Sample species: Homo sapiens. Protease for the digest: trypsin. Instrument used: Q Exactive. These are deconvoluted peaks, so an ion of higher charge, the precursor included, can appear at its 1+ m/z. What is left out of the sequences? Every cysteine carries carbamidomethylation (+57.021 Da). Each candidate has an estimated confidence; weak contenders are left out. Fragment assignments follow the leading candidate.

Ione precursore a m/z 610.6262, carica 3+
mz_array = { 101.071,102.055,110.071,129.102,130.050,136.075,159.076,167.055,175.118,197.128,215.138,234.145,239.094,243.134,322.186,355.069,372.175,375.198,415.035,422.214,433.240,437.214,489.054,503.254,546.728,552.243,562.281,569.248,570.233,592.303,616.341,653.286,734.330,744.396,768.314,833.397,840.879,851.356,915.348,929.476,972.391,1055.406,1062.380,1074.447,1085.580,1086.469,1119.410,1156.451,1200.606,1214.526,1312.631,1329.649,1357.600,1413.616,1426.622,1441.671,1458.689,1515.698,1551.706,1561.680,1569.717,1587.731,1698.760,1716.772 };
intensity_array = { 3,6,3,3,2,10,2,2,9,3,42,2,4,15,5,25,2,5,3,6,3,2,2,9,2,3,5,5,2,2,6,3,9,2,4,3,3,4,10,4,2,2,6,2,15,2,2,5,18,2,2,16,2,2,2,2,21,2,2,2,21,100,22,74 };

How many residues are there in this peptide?
Peptide length = 15 residues.

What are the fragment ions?
y1 +R	175.118
y3 +AE	375.198
y4 +Q	503.254
y5 +L	616.341
y6 +Q	744.396
y8 +GQ	929.476
y9 +R	1085.580
y10 +D	1200.606
y11 +E	1329.649
y12 +E	1458.689
y13 +E	1587.731
y14 +E	1716.772
b2 +LE	243.134
b3 +E	372.175
b9	1086.469
b10 +Q	1214.526
y11-NH3	1312.631
y12-NH3	1441.671
y13-H2O	1569.717
y14-H2O	1698.760
a2	215.138
Q immonium	101.071
E immonium	102.055

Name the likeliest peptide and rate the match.
1. LEEEEDRGQQLQAER: confident, 99%